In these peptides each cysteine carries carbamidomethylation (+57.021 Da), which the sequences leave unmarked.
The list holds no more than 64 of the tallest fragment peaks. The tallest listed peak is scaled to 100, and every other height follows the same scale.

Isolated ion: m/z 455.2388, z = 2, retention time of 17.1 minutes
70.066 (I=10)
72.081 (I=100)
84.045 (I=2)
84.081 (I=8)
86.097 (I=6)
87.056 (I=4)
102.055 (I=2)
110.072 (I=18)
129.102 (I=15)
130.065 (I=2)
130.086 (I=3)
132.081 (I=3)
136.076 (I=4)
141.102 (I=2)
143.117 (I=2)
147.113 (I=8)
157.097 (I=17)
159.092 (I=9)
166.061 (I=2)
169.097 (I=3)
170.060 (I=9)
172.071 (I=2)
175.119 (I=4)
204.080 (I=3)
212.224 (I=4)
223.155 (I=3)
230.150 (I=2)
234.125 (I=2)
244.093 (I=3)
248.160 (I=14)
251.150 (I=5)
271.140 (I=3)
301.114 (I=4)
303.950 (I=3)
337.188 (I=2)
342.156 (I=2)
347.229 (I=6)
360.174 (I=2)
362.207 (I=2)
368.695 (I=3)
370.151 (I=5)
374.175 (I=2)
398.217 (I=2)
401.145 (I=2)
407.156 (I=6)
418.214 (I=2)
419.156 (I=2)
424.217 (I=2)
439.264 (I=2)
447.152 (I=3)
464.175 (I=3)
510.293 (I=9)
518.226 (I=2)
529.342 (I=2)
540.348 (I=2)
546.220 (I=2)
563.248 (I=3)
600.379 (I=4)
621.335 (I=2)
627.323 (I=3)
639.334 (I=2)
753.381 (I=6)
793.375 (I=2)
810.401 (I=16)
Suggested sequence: VGNEYVTK
Conf.: 0.99
Other contenders: none found
Mods: none; Calculated monoisotopic mass: 908.4603 Da; Share of listed intensity explained: 65%; Bond coverage: 7 of 7; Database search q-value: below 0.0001; Order taken from the database: none
Peak assignments: V immonium = 72.081; E-H2O immonium = 84.045; K-NH3 immonium = 84.081; N immonium = 87.056; E immonium = 102.055; a2 = 129.102; y1-NH3 = 130.086; Y immonium = 136.076; y1 = 147.113; b2 = 157.097; internal GN = 172.071; y2-H2O = 230.150; internal NE = 244.093; y2 = 248.160; b3 = 271.140; internal GNE = 301.114; y3 = 347.229; internal NEY = 407.156; internal GNEY = 464.175; y4 = 510.293; b5-NH3 = 546.220; b5 = 563.248; y5 = 639.334; y6 = 753.381; y7-NH3 = 793.375; y7 = 810.401

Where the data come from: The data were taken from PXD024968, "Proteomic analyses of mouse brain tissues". Material from Mus musculus was analysed. Proteolytic enzyme: trypsin. Instrument and fragmentation method: Q Exactive HF, HCD.